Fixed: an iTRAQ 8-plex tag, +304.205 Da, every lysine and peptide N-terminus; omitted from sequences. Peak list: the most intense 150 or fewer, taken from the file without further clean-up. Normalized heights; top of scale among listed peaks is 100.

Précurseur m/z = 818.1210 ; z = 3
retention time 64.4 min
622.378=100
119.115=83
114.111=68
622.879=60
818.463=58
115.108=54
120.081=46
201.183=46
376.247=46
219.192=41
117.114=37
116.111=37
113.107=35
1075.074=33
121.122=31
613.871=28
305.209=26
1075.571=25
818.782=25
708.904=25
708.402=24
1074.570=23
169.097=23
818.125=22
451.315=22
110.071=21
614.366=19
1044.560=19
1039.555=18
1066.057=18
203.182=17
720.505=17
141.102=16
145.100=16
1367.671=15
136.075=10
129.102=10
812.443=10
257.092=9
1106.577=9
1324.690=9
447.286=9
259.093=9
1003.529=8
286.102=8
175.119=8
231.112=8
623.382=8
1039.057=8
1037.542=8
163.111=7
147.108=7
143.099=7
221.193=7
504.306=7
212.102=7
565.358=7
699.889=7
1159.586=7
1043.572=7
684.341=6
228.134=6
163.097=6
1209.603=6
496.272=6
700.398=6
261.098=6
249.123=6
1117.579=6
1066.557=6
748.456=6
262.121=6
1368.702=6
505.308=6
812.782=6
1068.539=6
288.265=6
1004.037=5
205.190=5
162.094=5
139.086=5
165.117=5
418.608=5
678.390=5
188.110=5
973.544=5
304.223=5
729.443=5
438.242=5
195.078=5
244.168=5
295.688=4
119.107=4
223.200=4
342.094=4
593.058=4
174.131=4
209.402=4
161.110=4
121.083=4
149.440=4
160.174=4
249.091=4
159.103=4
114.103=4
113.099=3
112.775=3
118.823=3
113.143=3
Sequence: AAGLAFSDGDHRTEIRK
Match probability: 90%
Modifications: only the fixed ones
Chemical formula: C92[13C]14H174N32[15N]2O32
Precursor mass error: -1.3 ppm
Share of listed intensity explained: 50%
Cleavages seen: 7 of 16
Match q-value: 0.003
Stretches of unproven order: L4-D8, G9-D10, H11-E14, I15-R16
Peak labels: 110.071 immonium H | 113.107 tag reporter | 114.103 tag reporter | 114.111 tag reporter | 115.108 tag reporter | 116.111 tag reporter | 117.114 tag reporter | 119.107 tag reporter | 119.115 tag reporter | 121.122 tag reporter | 305.209 whole tag | 376.247 b1 | 447.286 b2 | 451.315 y1 | 504.306 b3 | 613.871 y7-NH3(2+) | 622.378 y7(2+) | 622.879 y7(2+) M+1 | 623.382 y7(2+) M+2 | 699.889 y9-NH3(2+) | 708.402 y9(2+) | 708.904 y9(2+) M+1 | 720.505 y3 | 812.443 prec-NH3(3+) | 812.782 prec-NH3(3+) M+1 | 1003.529 y15(2+) | 1004.037 y15(2+) M+1 | 1037.542 b8 | 1039.057 y16(2+) | 1039.555 y16(2+) M+1 | 1209.603 b10

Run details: The sample derives from Bos taurus. Proteins were proteolysed with trypsin. Mass spectrometer LTQ Orbitrap, fragmentation HCD.